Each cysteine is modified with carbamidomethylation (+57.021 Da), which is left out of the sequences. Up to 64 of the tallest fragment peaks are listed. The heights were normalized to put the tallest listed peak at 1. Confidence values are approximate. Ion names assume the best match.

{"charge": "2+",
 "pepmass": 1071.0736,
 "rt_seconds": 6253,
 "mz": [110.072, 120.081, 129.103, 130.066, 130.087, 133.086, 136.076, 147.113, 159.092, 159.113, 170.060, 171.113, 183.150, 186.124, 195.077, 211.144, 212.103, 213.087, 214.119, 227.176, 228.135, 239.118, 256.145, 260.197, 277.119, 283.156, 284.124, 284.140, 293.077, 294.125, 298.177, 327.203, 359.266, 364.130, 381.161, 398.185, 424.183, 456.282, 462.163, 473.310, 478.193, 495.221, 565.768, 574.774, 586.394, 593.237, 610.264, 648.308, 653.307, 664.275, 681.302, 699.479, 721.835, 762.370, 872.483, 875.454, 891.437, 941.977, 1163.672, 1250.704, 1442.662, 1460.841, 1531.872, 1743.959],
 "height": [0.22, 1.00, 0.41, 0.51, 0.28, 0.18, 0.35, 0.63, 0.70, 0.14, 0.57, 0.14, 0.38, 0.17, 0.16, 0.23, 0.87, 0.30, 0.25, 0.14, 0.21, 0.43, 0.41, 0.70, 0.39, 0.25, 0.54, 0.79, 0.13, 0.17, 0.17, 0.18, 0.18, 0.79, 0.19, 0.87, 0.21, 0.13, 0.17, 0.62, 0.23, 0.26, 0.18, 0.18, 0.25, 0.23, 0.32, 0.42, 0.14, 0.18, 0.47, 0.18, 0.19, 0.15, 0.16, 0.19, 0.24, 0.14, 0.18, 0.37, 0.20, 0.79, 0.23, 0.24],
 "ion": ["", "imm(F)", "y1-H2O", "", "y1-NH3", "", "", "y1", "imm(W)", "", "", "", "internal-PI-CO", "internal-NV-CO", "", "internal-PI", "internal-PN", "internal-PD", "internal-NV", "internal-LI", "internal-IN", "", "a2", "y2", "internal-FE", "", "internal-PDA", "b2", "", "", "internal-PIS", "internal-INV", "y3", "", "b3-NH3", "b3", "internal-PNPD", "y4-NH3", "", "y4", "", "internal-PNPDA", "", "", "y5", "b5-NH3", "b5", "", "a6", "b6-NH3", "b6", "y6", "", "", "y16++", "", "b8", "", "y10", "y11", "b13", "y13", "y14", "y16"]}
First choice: WPNPDAPISSTFELINVIK
Est. probability: 99%
Mods: none
Formula: C100H153N23O29
Theoretical neutral mass: 2140.1205 Da
Mass error: +5.7 ppm
Cleavages seen: 12 of 18
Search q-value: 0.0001
Taxon: Homo sapiens
Observed mass: 2140.133 Da

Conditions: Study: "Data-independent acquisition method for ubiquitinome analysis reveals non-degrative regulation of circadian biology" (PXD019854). Organism: Homo sapiens. Sample details: strain: U2OS; material: cells; treatment: MG132 (proteasome inhibitor); dose: 10 µM; time: 4 h; medium: DMEM with 10% fetal bovine serum; extract: diGly (K-ε-GG) antibody enrichment; fraction: pool P1. Digested with trypsin. Data were collected with HCD fragmentation on Q Exactive.